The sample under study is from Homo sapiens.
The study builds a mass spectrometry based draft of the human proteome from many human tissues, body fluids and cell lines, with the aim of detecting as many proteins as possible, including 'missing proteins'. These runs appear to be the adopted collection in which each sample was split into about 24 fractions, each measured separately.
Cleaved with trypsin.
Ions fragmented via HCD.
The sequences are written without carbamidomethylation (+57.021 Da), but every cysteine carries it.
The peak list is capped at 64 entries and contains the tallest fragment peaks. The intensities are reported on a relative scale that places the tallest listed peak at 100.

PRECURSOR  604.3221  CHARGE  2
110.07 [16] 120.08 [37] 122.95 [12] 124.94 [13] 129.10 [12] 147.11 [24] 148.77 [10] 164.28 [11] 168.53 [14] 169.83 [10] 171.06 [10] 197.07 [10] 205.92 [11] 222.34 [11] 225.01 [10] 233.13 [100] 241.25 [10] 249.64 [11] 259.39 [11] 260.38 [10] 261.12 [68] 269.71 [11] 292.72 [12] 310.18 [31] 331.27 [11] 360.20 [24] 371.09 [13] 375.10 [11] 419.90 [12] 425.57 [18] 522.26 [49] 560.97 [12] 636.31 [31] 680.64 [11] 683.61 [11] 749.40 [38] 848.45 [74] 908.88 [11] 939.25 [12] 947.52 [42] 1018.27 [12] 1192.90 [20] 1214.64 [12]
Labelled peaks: 120.08 (Imm-F) | 129.10 (y1-H2O) | 147.11 (y1) | 233.13 (a2) | 261.12 (b2) | 310.18 (y2) | 360.20 (b3) | 522.26 (y4) | 636.31 (y5) | 749.40 (y6) | 848.45 (y7) | 947.52 (y8)
Shortlist:
1) (ac)-AFVVLNPDYK	0.99
Molecular formula: C58H86N12O16
Calculated monoisotopic mass: 1206.6285 Da
Share of listed intensity explained: 59%
Backbone bonds with an ion: 7 of 9
Protein match: Acyl-coenzyme A synthetase ACSM3, mitochondrial (ACSM3, Q53FZ2)
Location: 522-531
Species: Homo sapiens
Observed mass: 1206.630 Da
Order not shown by the fragments: A1-F2, P7-D8